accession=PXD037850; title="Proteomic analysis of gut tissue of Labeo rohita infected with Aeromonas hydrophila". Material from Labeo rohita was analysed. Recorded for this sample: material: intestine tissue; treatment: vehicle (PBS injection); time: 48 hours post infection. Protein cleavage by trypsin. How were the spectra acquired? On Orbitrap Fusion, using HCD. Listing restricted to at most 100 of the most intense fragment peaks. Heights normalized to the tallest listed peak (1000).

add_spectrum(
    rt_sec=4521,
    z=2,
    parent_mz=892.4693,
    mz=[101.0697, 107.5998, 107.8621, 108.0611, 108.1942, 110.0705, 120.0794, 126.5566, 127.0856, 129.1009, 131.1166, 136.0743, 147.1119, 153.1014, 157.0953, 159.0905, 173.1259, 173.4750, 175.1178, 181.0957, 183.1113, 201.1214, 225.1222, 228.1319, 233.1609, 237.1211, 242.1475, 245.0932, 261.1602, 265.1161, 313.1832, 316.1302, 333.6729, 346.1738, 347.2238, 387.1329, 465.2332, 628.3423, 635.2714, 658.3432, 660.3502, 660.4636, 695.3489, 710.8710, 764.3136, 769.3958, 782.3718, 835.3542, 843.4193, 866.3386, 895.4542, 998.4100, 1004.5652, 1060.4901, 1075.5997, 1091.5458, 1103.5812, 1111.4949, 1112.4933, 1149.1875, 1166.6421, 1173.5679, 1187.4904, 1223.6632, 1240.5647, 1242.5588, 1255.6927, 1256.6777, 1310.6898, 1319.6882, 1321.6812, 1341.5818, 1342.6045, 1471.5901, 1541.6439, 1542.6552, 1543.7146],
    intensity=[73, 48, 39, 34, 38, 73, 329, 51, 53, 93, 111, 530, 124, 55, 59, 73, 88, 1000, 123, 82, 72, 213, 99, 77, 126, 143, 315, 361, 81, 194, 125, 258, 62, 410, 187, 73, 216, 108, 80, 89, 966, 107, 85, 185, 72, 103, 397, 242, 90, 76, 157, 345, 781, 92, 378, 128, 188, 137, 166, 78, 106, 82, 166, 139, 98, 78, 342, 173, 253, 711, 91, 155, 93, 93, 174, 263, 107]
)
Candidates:
#1 VTYTPM[Oxidation]APGNYLISIK, probability 0.90
PTMs: oxidation on M6
Molecular formula: C82H130N18O24S
Precursor error: +0.8 ppm
Cleavages seen: 7 of 15
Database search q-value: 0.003
Order not shown by the fragments: V1-T2, P5-M6, P8-I13, S14-I15
Fragment matches: 660.3502 y12++; 1004.5652 y9; 1319.6882 y12; 136.0743 Y immonium; 346.1738 b3-H2O; 1075.5997 y10; 1255.6927 y12-CH4SO; 316.1302 int(PM[Oxidation]A); 465.2332 b4; 201.1214 b2; 347.2238 y3; 710.8710 y13++; 147.1119 y1; 129.1009 y1-H2O; 173.1259 a2; 183.1113 b2-H2O